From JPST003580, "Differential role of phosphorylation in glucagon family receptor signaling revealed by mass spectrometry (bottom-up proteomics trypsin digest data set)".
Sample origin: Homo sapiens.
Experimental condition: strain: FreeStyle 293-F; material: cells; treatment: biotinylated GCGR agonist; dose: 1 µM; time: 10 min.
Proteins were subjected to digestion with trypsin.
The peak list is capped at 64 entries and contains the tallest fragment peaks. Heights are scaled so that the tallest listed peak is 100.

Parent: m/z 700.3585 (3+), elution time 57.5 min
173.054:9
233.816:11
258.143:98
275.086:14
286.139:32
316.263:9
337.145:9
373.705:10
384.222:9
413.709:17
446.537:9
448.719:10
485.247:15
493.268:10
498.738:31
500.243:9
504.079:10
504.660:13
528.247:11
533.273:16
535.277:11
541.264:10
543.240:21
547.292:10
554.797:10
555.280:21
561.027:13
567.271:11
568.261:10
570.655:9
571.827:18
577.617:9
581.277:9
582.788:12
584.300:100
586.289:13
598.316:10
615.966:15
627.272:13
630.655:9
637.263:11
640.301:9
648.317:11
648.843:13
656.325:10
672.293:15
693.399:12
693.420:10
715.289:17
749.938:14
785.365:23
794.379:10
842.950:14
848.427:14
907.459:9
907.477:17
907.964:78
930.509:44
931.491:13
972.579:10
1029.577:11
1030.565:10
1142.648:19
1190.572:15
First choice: (cam)-DLEGENIEIVFAKPPDQK
Confidence in the match: 40%
Neutral mass: 2098.054 Da
Peak annotations:
y5: 584.300
y8: 930.509
y9: 1029.577
y10: 1142.648
y10++: 571.827
y15++: 842.950
y16++: 907.477
b1: 173.054
b2: 286.139
b6: 715.289
y5-NH3: 567.271
a2: 258.143